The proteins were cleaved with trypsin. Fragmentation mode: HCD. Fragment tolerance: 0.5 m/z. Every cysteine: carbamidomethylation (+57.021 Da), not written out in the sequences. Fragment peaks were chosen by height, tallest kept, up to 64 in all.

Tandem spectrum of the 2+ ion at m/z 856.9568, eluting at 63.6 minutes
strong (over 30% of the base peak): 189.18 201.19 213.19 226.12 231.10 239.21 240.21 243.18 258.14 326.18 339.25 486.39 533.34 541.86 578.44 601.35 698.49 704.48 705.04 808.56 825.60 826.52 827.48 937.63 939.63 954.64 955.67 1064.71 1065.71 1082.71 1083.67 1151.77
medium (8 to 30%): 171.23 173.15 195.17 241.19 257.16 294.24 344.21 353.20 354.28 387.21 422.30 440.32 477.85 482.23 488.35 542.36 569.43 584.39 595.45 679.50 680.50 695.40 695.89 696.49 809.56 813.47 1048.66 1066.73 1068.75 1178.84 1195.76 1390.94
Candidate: QKPQITEEQLETVVA
ID confidence: 0.99
Modifications: none | Formula: C74H125N19O27 | Cleavages seen: 8 of 14 | Specificity: one end was not made by the enzyme | Order taken from the database: Q1-K2, P3-Q4, T6-E7, E11-V13, V14-A15
Fragment ions: b_2-H2O 239.21, b_8 954.64, b_9 1082.71, y_2 189.18, a_3 326.18, b_5-NH3 578.44, b_9 isotope 1083.67, b_7 825.60, b_8 isotope 955.67, y_2-H2O 171.23, b_6-NH3 679.50, b_5 595.45, b_8^2+ 477.85, b_2 257.16, b_10-NH3 1178.84, b_4 482.23, b_10 1195.76